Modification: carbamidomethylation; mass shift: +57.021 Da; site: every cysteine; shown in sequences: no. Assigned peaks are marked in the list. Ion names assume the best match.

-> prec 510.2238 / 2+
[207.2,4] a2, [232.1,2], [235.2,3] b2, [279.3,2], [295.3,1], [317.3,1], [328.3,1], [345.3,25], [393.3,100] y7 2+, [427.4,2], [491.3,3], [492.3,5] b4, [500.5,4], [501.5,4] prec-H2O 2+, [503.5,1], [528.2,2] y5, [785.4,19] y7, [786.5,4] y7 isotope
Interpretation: SFPCPAGHF
Confidence: fairly high
Elemental formula: C47H62N12O12S; Calculated mass: 1018.4331 Da; Backbone bonds with an ion: 2 of 8; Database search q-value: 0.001; Protein match: Galectin-3-binding protein (LGALS3BP, Q08380); Protein positions: 558-566; Taxon: Homo sapiens; Neutral mass: 1018.433 Da; Order not fixed by the main ion series: S1-F2, P3-C4, P5-F9

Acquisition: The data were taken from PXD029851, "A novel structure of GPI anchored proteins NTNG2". Taxonomy: Homo sapiens. Recorded for this sample: strain: Expi293F; material: purified protein from PI-PLC-released cell supernatant; genotype: transient expression of HA-NTNG2; extract: HA affinity purification, in-gel chymotrypsin digest. Protease for the digest: chymotrypsin. Instrument of acquisition: LTQ Orbitrap Velos. The fragment scans are low resolution (about ±0.5 m/z).